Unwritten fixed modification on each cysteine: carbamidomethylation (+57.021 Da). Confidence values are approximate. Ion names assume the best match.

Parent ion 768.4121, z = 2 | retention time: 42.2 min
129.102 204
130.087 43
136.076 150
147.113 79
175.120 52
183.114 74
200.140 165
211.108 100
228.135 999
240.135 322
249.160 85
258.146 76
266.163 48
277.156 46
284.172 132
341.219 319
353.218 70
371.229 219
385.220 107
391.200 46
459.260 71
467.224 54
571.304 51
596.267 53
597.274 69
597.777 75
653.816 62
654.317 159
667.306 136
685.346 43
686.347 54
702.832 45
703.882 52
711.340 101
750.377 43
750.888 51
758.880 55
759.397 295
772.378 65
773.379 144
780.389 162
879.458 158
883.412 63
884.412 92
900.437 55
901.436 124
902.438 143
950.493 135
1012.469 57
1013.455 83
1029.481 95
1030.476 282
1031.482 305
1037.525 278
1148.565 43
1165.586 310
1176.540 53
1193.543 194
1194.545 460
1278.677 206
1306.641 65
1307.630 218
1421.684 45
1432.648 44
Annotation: 175.120 y1 | 467.224 y3 | 596.267 y4 | 667.306 y5 | 780.389 y6 | 879.458 y7 | 950.493 y8 | 1037.525 y9 | 1165.586 y10 | 1278.677 y11 | 703.882 y12²⁺ | 258.146 b2 | 371.229 b3 | 1148.565 y10-NH3 | 240.135 b2-H2O | 353.218 b3-H2O | 759.397 p-H2O²⁺ | 136.076 immonium Y
Potential peptides:
  EKIQSAVLAEYER | very strong
Mods: none
Molecular formula: C67H110N18O23
Theoretical neutral mass: 1534.7991 Da
Protein match: Putative septation protein SpoVG (spoVG, A0ABT6TRF4)
Observed mass: 1534.810 Da
Order not fixed by the main ion series: Y11-E12

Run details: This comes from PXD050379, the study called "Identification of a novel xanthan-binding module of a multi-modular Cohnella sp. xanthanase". Sample from Cohnella sp. Sample conditions: strain: 56 VKM B-36720; genome: JAZDQE000000000; material: culture supernatant (secretome); extract: in-gel tryptic digest. The sample was digested using trypsin. Spectra from Q Exactive HF, fragmentation method HCD.